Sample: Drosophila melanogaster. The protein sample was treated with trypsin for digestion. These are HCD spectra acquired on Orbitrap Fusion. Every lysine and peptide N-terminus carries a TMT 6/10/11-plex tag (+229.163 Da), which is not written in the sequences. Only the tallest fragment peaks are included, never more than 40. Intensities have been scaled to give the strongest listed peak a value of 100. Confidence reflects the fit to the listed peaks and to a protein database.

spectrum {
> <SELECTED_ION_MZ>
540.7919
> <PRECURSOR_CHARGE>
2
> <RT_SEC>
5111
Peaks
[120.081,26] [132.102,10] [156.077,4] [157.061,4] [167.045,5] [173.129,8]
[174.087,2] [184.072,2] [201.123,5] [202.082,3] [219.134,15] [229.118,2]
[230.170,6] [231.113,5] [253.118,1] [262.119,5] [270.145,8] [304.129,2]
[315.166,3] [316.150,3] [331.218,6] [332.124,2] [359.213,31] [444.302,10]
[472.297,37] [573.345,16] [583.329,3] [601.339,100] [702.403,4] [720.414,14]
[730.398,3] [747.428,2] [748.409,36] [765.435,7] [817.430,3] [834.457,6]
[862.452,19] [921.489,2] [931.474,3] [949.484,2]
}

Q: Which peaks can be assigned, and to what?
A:
  132.10 y1 +L
  219.13 y2 +S
  359.21 b1 +E
  472.30 b2 +I
  601.34 b3 +E
  748.41 b4 +F
  862.45 b5 +N
  949.48 b6 +S
  201.12 y2-H2O
  315.17 y3-H2O
  316.15 y3-NH3
  583.33 b3-H2O
  730.40 b4-H2O
  931.47 b6-H2O
  331.22 a1
  444.30 a2
  573.35 a3
  720.41 a4
  834.46 a5
  921.49 a6
  174.09 int NS-CO
  184.07 int NS-H2O
  202.08 int NS
  262.12 int FN
  120.08 immonium F
  230.17 tag ion

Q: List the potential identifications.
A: EIEFNSL
Reliability: secure

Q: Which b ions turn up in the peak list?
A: b1, b2, b3, b4, b5 and b6.

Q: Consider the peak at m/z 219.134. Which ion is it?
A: m/z 219.134 corresponds to y2, i.e. the last 2 residues (SL), charge 1+.

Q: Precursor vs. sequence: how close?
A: The theoretical m/z is 540.7924, which gives an error of -0.9 ppm.

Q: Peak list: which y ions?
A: y1 and y2.